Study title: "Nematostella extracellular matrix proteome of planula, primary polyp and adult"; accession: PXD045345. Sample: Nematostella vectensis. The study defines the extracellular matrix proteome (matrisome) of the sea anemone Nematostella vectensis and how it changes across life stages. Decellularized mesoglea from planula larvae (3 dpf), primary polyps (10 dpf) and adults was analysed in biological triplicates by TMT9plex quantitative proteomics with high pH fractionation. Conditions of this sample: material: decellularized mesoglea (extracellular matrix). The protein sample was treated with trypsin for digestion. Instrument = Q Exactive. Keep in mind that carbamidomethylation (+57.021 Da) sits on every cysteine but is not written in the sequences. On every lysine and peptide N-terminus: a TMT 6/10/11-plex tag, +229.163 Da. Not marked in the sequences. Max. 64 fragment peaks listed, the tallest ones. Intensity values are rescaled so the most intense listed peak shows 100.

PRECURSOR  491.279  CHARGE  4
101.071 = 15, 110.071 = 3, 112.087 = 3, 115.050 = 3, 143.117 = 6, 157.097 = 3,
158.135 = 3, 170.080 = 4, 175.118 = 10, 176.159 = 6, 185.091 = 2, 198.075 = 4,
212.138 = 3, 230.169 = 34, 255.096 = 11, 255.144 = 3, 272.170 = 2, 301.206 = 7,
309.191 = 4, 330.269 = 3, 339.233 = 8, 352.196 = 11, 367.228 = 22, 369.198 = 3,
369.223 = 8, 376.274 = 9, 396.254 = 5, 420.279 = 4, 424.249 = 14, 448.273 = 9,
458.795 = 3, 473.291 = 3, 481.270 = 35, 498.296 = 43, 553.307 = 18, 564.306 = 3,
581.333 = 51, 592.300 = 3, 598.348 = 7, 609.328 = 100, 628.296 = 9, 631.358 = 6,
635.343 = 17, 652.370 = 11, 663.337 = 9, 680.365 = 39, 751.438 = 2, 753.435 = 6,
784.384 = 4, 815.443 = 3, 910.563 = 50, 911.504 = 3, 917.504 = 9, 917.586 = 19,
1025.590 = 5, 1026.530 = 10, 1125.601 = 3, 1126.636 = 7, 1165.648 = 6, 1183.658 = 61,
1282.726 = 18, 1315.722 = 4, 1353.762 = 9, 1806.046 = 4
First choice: HGGQAVGTDKPSPPR
Match probability: 0.99
Calculated monoisotopic mass: 1961.0849 Da; Backbone bonds with an ion: 13 of 14; Source protein: Rho guanine nucleotide exchange factor 7 (NEMVEDRAFT_v1g245940, A7SKW6); Location: 673-687; Observed mass: 1961.087 Da; Stretches of unproven order: P11-S12
Interpreted peaks:
m/z 101.07: imm Q
m/z 110.07: imm H
m/z 112.09: imm R-NH3
m/z 115.05: int GG
m/z 157.10: int VG
m/z 175.12: y1
m/z 185.09: int PS
m/z 230.17: cleaved tag
m/z 255.14: y2-NH3
m/z 272.17: y2
m/z 339.23: a1
m/z 352.20: y3-NH3
m/z 367.23: b1
m/z 369.22: y3
m/z 396.25: a2
m/z 424.25: b2
m/z 473.29: int DK
m/z 481.27: b3
m/z 553.31: y5
m/z 564.31: b13^3+
m/z 581.33: a4
m/z 592.30: b4-NH3
m/z 609.33: b4
m/z 631.36: int GTDK
m/z 652.37: a5
m/z 663.34: b5-NH3
m/z 680.37: b5
m/z 910.56: y6
m/z 1025.59: y7
m/z 1126.64: y8
m/z 1165.65: y9-H2O
m/z 1183.66: y9
m/z 1282.73: y10
m/z 1353.76: y11